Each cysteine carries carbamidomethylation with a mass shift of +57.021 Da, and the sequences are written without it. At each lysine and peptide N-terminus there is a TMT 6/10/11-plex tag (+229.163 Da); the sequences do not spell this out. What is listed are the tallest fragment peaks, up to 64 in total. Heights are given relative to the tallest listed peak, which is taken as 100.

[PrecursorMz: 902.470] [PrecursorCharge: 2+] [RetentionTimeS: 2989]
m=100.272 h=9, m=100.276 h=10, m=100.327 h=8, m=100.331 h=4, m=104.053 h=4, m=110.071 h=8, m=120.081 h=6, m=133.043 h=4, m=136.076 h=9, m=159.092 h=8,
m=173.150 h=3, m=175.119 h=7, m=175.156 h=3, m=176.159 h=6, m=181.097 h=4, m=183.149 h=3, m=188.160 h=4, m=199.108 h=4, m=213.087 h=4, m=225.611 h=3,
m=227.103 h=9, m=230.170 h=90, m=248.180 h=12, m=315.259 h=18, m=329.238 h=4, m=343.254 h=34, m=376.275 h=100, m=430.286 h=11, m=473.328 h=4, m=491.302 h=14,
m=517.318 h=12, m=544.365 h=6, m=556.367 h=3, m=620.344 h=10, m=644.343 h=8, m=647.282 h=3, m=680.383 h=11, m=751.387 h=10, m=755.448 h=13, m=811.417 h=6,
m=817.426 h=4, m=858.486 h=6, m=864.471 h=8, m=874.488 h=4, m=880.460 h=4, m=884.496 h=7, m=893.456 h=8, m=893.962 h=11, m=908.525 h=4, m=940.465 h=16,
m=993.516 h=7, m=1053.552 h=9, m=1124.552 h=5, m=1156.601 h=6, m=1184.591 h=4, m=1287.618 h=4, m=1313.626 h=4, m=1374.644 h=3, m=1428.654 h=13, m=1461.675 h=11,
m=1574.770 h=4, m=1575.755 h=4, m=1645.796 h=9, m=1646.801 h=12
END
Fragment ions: y1 +K 376.275, y2 +D 491.302, y3 +E 620.344, y4 +M 751.387, y5 +L 864.471, y6 +E 993.516, y7 +M 1124.552, y8 +Y 1287.618, y9 +S 1374.644, y10 +S 1461.675, b1 +I 343.254, b2 +S 430.286, b3 +S 517.318, b4 +Y 680.383, b5 +M 811.417, b6 +E 940.465, b7 +L 1053.552, b8 +M 1184.591, b9 +E 1313.626, b10 +D 1428.654, a1 315.259, precursor-H2O++ 893.456, precursor-NH3++ 893.962, imm. M 104.053, imm. Y 136.076, tag ion 230.170
Assignment: ISSYMELMEDK (prob. 99%)
Modifications: only the fixed ones; Calculated mass: 1802.9200 Da; Matched intensity: 66%; Precursor neutral mass: 1802.925 Da

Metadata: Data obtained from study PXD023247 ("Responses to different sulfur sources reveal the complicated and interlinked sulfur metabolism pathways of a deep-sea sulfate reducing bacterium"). Sample origin: Oceanidesulfovibrio marinus. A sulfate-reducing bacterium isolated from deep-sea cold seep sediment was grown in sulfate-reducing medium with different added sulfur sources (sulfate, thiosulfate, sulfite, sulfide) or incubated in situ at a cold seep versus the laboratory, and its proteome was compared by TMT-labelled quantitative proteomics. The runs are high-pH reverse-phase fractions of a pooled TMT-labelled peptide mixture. Sample conditions: run type: fraction series; strain: CS1; material: cells. The digesting enzyme was trypsin. For these measurements the instrument was Q Exactive Plus and fragmentation was done by HCD.